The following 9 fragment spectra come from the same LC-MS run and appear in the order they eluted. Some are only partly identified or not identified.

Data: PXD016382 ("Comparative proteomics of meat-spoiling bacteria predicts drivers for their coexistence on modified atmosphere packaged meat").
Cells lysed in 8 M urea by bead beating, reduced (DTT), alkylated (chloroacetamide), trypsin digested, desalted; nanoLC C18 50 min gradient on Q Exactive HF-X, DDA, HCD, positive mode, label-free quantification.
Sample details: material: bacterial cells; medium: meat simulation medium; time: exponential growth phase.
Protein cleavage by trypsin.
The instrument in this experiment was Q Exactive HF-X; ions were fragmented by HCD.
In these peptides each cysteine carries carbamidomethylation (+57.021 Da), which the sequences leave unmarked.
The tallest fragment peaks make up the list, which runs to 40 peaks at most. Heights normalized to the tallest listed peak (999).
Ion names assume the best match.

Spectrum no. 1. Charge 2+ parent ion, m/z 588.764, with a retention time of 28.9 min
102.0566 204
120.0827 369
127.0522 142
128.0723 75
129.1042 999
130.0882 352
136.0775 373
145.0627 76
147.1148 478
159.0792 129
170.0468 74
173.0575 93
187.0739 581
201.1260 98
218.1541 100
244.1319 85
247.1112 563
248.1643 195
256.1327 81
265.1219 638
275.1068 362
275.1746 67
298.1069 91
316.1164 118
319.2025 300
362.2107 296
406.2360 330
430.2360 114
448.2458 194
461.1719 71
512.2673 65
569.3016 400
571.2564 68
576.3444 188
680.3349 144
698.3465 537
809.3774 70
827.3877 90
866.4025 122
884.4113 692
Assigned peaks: 102.0566 is a1, 129.1042 is y1-H2O, 130.0882 is y1-NH3, 136.0775 is imm Y, 147.1148 is y1, 159.0792 is int. SA, 187.0739 is int. GE, 248.1643 is y2, 265.1219 is a2, 275.1068 is b2-H2O, 298.1069 is int. GEE-H2O, 316.1164 is int. GEE, 319.2025 is y3, 406.2360 is y4, 461.1719 is b4-H2O, 569.3016 is y5, 680.3349 is y6-H2O, 698.3465 is y6, 809.3774 is y7-H2O, 827.3877 is y7, 866.4025 is y8-H2O, 884.4113 is y8
Proposed peptides:
1) EYGEEYSATK (near certain)

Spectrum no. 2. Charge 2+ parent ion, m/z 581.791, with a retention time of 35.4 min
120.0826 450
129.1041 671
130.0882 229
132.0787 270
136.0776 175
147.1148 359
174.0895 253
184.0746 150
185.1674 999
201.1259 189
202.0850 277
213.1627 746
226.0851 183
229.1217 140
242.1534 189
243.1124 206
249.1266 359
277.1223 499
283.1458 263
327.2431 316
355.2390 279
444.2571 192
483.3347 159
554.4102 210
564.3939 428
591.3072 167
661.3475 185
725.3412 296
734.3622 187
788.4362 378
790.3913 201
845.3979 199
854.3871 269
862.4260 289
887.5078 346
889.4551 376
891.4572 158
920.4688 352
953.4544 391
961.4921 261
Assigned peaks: 130.0882 is y1-NH3, 147.1148 is y1, 226.0851 is b2-NH3, 243.1124 is b2, 591.3072 is y5, 920.4688 is y8
Proposed peptides:
1) NQSELSDELK (very likely)

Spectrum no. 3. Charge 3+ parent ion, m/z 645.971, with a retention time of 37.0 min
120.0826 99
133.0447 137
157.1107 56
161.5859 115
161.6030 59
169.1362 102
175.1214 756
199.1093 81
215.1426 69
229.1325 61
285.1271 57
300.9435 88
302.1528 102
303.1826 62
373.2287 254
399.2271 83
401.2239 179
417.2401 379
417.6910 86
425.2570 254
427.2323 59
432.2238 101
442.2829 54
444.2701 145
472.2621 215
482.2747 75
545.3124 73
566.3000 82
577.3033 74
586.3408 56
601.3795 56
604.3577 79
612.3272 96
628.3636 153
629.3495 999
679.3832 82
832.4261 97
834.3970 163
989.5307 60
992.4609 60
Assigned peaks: 120.0826 is imm F, 133.0447 is imm C(cam), 175.1214 is y1, 417.6910 is y7++, 577.3033 is y5
Proposed peptides:
1) IGDGHFVTM(+15.99)AGPCSVESR (toss-up)

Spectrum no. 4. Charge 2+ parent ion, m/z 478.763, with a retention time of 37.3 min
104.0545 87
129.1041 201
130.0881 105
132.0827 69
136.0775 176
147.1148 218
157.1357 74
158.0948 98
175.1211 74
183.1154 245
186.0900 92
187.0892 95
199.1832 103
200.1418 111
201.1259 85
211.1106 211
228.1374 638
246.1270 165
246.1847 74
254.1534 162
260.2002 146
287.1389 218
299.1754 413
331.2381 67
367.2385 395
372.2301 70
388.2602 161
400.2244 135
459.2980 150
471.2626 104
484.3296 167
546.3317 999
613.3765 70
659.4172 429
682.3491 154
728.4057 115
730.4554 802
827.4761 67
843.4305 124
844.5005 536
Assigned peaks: 158.0948 is y1-NH3, 175.1211 is y1, 201.1259 is a2, 211.1106 is b2-H2O, 484.3296 is y4, 613.3765 is y5, 728.4057 is y6, 843.4305 is y7
Proposed peptides:
1) LDDEPVLR (very likely)
Probably co-isolated: INAISAGAIK [z=2] - 147.1148 is y1, 228.1374 is b2, 260.2002 is y2, 299.1754 is b3, 331.2381 is y3, 388.2602 is y4, 459.2980 is y5, 546.3317 is y6, 659.4172 is y7, 730.4554 is y8, 844.5005 is y9

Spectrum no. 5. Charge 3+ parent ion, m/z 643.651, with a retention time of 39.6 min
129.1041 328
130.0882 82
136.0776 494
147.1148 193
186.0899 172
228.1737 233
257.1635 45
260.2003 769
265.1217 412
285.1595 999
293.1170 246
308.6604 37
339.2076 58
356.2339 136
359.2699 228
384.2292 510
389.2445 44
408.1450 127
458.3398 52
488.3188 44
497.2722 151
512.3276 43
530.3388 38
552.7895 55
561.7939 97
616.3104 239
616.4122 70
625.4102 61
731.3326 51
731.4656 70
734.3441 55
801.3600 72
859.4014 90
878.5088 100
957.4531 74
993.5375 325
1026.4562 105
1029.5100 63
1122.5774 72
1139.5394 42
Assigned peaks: 308.6604 is y5++, 616.3104 is y5, 731.3326 is y6, 801.3600 is b7, 859.4014 is y7, 957.4531 is b9, 1029.5100 is y9
Proposed peptides:
1) KADADWNVGIQDPNETR (very likely)
Probably co-isolated: YEDFDKVELK [z=2] - 147.1148 is y1, 260.2003 is y2, 293.1170 is b2, 389.2445 is y3, 408.1450 is b3, 616.4122 is y5, 878.5088 is y7, 993.5375 is y8, 1026.4562 is b8, 1122.5774 is y9, 1139.5394 is b9

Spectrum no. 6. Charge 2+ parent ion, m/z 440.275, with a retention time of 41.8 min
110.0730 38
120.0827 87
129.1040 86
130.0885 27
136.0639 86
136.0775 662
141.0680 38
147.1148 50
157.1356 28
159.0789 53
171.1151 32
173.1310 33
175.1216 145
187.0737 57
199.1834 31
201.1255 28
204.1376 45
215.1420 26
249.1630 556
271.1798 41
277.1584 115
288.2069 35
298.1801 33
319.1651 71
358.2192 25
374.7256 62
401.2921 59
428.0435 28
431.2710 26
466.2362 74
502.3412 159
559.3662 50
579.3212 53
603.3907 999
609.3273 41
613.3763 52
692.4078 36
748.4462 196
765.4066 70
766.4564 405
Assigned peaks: 136.0775 is imm Y, 175.1216 is y1, 215.1420 is int. TL, 249.1630 is a2, 271.1798 is y2-NH3, 277.1584 is b2, 288.2069 is y2, 374.7256 is y6-H2O++, 401.2921 is y3, 431.2710 is precursor-H2O++, 502.3412 is y4, 603.3907 is y5, 748.4462 is y6-H2O, 766.4564 is y6
Proposed peptides:
1) IYTTLIR (near certain)

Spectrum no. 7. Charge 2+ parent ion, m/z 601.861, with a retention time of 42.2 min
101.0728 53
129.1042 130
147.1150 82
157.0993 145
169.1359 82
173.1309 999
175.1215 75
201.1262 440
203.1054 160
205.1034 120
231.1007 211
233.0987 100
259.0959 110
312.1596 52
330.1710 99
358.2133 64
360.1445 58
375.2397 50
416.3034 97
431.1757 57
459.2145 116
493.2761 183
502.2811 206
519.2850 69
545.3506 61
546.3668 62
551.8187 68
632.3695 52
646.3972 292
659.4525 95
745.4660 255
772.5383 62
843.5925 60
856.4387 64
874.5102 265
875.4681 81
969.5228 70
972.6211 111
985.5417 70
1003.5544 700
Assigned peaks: 129.1042 is y1-H2O, 147.1150 is y1, 203.1054 is a2, 231.1007 is b2, 360.1445 is b3, 546.3668 is y5, 659.4525 is y6, 772.5383 is y7, 972.6211 is y9
Proposed peptides:
1) TEEAILSALKK (very likely)

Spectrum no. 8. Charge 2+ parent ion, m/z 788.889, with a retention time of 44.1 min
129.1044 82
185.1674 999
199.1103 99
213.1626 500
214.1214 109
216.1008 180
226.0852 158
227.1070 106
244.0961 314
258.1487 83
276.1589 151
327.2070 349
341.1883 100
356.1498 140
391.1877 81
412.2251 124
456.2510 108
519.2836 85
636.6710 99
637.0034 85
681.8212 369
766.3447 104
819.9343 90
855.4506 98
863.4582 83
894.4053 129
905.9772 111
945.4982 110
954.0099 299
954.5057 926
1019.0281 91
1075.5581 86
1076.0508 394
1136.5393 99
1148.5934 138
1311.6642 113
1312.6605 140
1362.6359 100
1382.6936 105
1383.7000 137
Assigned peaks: 681.8212 is y11++, 766.3447 is y6, 894.4053 is y7, 1136.5393 is y9, 1362.6359 is y11
Proposed peptides:
1) ITPEEIQFDEAER (very likely)
Probably co-isolated: IVNEPTAAALAYGLDKTDKDEK [z=3] - 213.1626 is b2, 276.1589 is y2, 327.2070 is b3, 391.1877 is y3, 456.2510 is b4, 519.2836 is y4, 863.4582 is y7, 1148.5934 is y10, 1311.6642 is y11, 1382.6936 is y12

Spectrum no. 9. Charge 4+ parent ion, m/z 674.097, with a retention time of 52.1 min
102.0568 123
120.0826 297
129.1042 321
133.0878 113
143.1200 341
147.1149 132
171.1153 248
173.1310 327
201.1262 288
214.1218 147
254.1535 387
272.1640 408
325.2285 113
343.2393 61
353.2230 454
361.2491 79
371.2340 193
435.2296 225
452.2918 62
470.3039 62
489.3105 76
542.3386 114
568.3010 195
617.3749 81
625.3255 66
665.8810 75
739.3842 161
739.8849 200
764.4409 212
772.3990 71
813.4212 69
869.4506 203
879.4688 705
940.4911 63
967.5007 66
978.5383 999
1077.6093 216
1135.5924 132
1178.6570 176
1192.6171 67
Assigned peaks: 102.0568 is imm E, 120.0826 is imm F, 129.1042 is y1-H2O, 147.1149 is y1, 435.2296 is y7++, 568.3010 is b10++, 625.3255 is y5, 739.3842 is b13++, 739.8849 is b13++ M+1, 772.3990 is y6, 869.4506 is y7, 940.4911 is y8, 1135.5924 is b10
Proposed peptides:
1) NKEVQINATHDLNFEAPFEYVSK (very likely)
Probably co-isolated: GITVVDFQQTLK [z=2] - 171.1153 is b2, 272.1640 is b3, 361.2491 is y3, 371.2340 is b4, 470.3039 is b5, 489.3105 is y4, 764.4409 is y6, 879.4688 is y7, 978.5383 is y8, 1077.6093 is y9, 1178.6570 is y10